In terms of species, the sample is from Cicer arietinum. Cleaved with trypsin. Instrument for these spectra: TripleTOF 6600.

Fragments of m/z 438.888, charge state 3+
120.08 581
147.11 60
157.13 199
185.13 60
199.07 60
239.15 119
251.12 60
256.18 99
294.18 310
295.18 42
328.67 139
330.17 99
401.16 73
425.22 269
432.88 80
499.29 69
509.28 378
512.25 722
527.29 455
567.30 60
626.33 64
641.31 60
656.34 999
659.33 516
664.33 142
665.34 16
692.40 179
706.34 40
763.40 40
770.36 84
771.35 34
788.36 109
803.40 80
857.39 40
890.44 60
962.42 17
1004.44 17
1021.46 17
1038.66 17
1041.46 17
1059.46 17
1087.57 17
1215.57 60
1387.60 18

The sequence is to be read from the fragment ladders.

The neutral mass is 1313.642 Da for the 3+ precursor at m/z 438.888.

From a start of water plus a proton (19.018), the y ions read from the C-terminal end:
y1 147.11: +128.09 = K
y2 294.18: +147.07 = F
y3 425.22: +131.04 = M
y4 512.25: +87.03 = S
y5 659.33: +147.08 = F
y6 788.36: +129.03 = E
y8 962.42: +174.06 = a gap consistent with S + S
y10 1215.57: +253.15 = possibly P + R (order not shown)
What is left from the last y ion to MH+: 99.08 = V

Starting from a proton (1.007), the b series reads from the N-terminus:
b2 256.18: +255.17 = possibly R + V (order not shown)
b ion 527.29: +271.11 = possibly D + R (order not shown)
b ion 656.34: +129.05 = E
b ion 803.40: +147.06 = F
b ion 890.44: +87.04 = S
Spacing between the final b ion and MH+ minus water: 406.20 = an open gap

Across the two ladders, b 256.18 to the complement of y 1215.57: 156.09 = R
Across the two ladders, b 256.18 to the complement of y 962.42: 97.06 = P

That gives VRP<gap 174.06>EFSMFK; these steps do not settle the rest.

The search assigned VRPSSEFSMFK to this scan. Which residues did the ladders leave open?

- SS: calculated 174.064, observed 174.06
Peptide mass: 1313.644 Da (calculated).

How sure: 0.99
Explained peaks:
120.08 b2-NH3²⁺
147.11 y1
239.15 b2-NH3
256.18 b2
294.18 y2
328.67 b6²⁺
330.17 y5²⁺
425.22 y3
432.88 parent-H2O³⁺
509.28 b5-H2O
512.25 y4
527.29 b5
641.31 y5-H2O
656.34 b6
659.33 y5
770.36 y6-H2O
788.36 y6
803.40 b7
857.39 y7-H2O
890.44 b8
962.42 y8
1004.44 b9-NH3
1215.57 y10